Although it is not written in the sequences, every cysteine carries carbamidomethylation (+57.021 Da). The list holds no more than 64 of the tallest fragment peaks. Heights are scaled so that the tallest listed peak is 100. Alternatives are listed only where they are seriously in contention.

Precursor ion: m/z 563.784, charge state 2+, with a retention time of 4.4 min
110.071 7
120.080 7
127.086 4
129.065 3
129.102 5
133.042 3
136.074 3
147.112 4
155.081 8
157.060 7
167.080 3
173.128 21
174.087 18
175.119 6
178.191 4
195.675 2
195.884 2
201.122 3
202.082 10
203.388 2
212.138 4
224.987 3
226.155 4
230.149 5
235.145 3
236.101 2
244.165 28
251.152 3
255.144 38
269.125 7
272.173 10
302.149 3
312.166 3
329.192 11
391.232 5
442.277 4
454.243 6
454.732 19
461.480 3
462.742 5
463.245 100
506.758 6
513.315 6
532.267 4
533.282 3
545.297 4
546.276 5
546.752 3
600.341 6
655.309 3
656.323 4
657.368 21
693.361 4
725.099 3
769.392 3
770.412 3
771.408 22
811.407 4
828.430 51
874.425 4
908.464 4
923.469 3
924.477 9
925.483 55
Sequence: NSPGNGSALGPR
Confidence: very strong, 99%
Modified residues: none
Theoretical neutral mass: 1125.5527 Da
Matched intensity: 68%
Cleavages seen: 11 of 11
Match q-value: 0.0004
Order not shown by the fragments: none
Identified fragments:
mz,ion
463.245,y10(2+)
925.483,y10
828.430,y9
255.144,y2-NH3
771.408,y8
657.368,y7
454.732,y10-NH3(2+)
174.087,a2
329.192,y3
272.173,y2
202.082,b2
155.081,PG internal
269.125,PGN internal
506.758,y11(2+)
600.341,y6
175.119,y1
513.315,y5
454.243,y10-H2O(2+)
908.464,y10-NH3
811.407,y9-NH3
127.086,PG-CO internal
442.277,y4
312.166,y3-NH3

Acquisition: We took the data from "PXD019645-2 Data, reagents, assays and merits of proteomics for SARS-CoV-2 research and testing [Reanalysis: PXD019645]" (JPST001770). Enzyme used for proteolysis: trypsin. The peptides were measured on Orbitrap Fusion Lumos.